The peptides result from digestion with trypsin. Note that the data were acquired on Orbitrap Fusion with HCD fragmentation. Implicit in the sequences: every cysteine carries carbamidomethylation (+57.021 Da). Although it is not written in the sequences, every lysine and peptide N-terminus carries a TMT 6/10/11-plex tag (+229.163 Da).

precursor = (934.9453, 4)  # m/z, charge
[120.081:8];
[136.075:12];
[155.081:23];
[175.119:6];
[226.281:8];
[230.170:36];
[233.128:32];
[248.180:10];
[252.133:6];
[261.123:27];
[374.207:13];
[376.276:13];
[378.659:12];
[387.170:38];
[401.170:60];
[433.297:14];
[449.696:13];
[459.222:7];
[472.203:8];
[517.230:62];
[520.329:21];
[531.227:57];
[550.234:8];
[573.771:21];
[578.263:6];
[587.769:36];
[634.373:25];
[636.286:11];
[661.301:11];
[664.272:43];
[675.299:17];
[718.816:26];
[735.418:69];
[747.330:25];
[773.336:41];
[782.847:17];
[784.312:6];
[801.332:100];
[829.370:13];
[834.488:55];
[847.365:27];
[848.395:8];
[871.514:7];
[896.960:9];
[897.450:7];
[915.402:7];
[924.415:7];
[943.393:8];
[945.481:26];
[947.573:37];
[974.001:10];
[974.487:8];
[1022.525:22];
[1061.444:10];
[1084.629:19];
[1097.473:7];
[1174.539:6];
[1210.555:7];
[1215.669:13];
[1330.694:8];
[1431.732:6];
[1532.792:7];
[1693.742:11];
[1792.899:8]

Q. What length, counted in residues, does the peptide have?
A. It contains 29 residues.

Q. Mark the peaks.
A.
120.081  immonium F
136.075  immonium Y
155.081  int. PG
230.170  cleaved tag
233.128  int. PY-CO
252.133  int. PGP
261.123  int. PY
374.207  int. PYL
376.276  y1
401.170  b4 2+
433.297  y2
449.696  b5 2+
459.222  int. PPYT
520.329  y3
531.227  b6 2+
550.234  b2
587.769  b7 2+
634.373  y4
636.286  a3
661.301  b8 2+
664.272  b3
675.299  int. PPYTTD
718.816  b9 2+
735.418  y5
747.330  b10 2+
773.336  a4
782.847  b11 2+
784.312  b4-NH3
801.332  b4
834.488  y6
847.365  b12 2+
896.960  y14 2+
915.402  b14-H2O 2+
924.415  b14 2+
945.481  y15 2+
947.573  y7
974.001  y16 2+
1022.525  y17 2+
1061.444  b6
1084.629  y8
1174.539  b7
1215.669  y9
1330.694  y10
1431.732  y11
1532.792  y12
1693.742  b12
1792.899  y14

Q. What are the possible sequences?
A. CCNHPYLFDGAEPGPPYTTDMHLVTNSGK
Conf.: very high

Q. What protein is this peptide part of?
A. SWI/SNF-related matrix-associated actin-dependent regulator of chromatin subfamily A member 5 (SMARCA5, O60264), residues 456 to 484.